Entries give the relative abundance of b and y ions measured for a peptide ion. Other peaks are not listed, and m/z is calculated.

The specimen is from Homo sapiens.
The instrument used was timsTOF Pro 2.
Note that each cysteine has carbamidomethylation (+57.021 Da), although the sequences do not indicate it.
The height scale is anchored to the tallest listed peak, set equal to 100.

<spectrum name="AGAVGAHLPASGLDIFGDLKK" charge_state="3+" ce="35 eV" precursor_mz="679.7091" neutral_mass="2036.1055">
<mz_array>275.208 468.263 560.340 677.373 707.409 820.493 825.418 919.512 935.520 955.031 989.516</mz_array>
<intensity_array>51 52 33 29 67 11 31 47 27 100 50</intensity_array>
<assignment>"y2" "y8 2+" "y5" "b8" "y6" "y7" "b18 2+" "y18 2+" "y8" "y19 2+" "b12"</assignment>
</spectrum>

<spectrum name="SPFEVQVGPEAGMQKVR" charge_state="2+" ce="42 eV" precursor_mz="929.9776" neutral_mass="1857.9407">
<mz_array>274.187 332.160 402.282 461.203 530.341 560.271 688.330 787.398 789.440 844.420 1015.535 1072.557 1141.552 1171.625 1198.574 1299.684 1329.614 1398.752</mz_array>
<intensity_array>15 42 35 15 40 15 51 81 15 72 18 100 14 32 39 49 14 36</intensity_array>
<assignment>"y2" "b3" "y3" "b4" "y4" "b5" "b6" "b7" "y7" "b8" "y9" "y10" "b11" "y11" "b12" "y12" "b13" "y13"</assignment>
</spectrum>

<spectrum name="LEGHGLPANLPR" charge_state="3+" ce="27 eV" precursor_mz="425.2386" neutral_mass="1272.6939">
<mz_array>272.172 334.198 385.256 494.236 499.299 570.336 607.320 667.389 704.373 775.410 780.473 837.494 889.453</mz_array>
<intensity_array>43 41 10 59 82 47 65 100 27 30 10 20 22</intensity_array>
<assignment>"y2" "y6 2+" "y3" "b5" "y4" "y5" "b6" "y6" "b7" "b8" "y7" "y8" "b9"</assignment>
</spectrum>

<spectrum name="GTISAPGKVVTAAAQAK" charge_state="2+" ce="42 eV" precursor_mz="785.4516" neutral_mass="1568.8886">
<mz_array>272.160 359.193 417.246 430.230 488.283 559.320 584.304 660.367 712.399 759.436 811.467 858.504 910.536 1011.583 1043.621 1082.620 1140.674 1153.658 1211.711 1224.695 1298.743 1423.790</mz_array>
<intensity_array>30 50 10 53 23 38 20 52 10 37 20 22 32 12 41 9 100 11 50 27 10 18</intensity_array>
<assignment>"b3" "b4" "y4" "b5" "y5" "y6" "b7" "y7" "b8" "y8" "b9" "y9" "b10" "b11" "y11" "b12" "y12" "b13" "y13" "b14" "y14" "b16"</assignment>
</spectrum>

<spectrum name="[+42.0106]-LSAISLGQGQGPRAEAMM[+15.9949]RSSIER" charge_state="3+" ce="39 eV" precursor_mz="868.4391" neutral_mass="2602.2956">
<mz_array>514.287 654.357 754.397 775.382 803.893 867.922 1007.004 1145.573 1151.605 1307.707 1378.744</mz_array>
<intensity_array>60 100 54 60 74 72 82 31 17 15 64</intensity_array>
<assignment>"b5" "b13 2+" "b15 2+" "y13 2+" "y14 2+" "y15 2+" "b19 2+" "y21 2+" "b12" "b13" "b14"</assignment>
</spectrum>

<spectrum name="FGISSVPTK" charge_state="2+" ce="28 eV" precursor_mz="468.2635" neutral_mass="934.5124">
<mz_array>318.181 345.213 405.213 444.282 531.314 591.314 618.346 688.366 731.430 788.451</mz_array>
<intensity_array>36 97 75 100 14 16 76 32 16 43</intensity_array>
<assignment>"b3" "y3" "b4" "y4" "y5" "b6" "y6" "b7" "y7" "y8"</assignment>
</spectrum>

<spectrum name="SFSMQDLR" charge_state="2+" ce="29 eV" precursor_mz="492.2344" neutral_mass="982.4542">
<mz_array>235.108 288.203 322.140 403.230 531.289 662.329 749.361</mz_array>
<intensity_array>53 100 71 45 39 67 78</intensity_array>
<assignment>"b2" "y2" "b3" "y3" "y4" "y5" "y6"</assignment>
</spectrum>

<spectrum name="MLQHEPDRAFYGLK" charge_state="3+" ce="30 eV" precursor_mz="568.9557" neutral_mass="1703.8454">
<mz_array>373.190 427.748 485.261 533.788 598.309 613.293 627.350 666.838 698.387 723.335 730.868 736.345 787.410 851.372 854.488 1066.568 1445.663</mz_array>
<intensity_array>9 87 10 100 19 40 43 65 34 45 24 19 34 63 17 47 24</intensity_array>
<assignment>"b3" "y7 2+" "y8 2+" "y9 2+" "y10 2+" "b10 2+" "y5" "y11 2+" "y6" "b12 2+" "y12 2+" "b6" "y13 2+" "b7" "y7" "y9" "b12"</assignment>
</spectrum>